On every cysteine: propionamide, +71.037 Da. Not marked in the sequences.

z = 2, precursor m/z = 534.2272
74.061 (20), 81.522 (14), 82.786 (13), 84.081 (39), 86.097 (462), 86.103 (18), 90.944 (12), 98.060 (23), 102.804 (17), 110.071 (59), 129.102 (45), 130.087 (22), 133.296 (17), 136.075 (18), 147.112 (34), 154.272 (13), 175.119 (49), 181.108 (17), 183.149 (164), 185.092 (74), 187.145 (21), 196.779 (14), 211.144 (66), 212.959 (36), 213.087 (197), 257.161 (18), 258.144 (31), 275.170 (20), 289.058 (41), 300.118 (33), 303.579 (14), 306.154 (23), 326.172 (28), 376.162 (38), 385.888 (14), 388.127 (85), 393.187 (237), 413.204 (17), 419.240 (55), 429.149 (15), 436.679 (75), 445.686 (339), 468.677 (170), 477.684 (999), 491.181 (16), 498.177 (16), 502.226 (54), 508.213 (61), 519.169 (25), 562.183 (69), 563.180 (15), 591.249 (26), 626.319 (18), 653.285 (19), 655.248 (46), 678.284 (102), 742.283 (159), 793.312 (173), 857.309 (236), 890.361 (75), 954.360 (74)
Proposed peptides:
  LPDSM[Oxidation]DW[Dioxidation]R - very likely
Molecular formula: C44H66N12O17S | Calculated mass: 1066.4390 Da | Intensity explained: 81% | Cleavages seen: 7 of 7 | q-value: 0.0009 | Source protein: Cathepsin S (CTSS, P25326) | Organism: Bos taurus | Order not fixed by the main ion series: none
Ion assignments: 175.12: y1; 393.19: y2; 508.21: y3; 655.25: y4; 742.28: y5; 857.31: y6; 954.36: y7; 477.68: y7^2; 211.14: b2; 326.17: b3; 413.20: b4; 376.16: y2-NH3; 591.25: y4-CH4SO; 678.28: y5-CH4SO; 793.31: y6-CH4SO; 890.36: y7-CH4SO; 445.69: y7-CH4SO^2; 468.68: y7-H2O^2; 183.15: a2; 502.23: precursor-CH4SO^2; 185.09: internal PD-CO; 213.09: internal PD; 300.12: internal PDS; 562.18: internal PDSM[Oxidation]D; 86.10: imm(L/I)

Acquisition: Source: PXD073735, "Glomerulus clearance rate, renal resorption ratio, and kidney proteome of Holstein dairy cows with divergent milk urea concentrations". This one is from Bos taurus. Proteins were digested with trypsin. The instrument used was Q Exactive HF.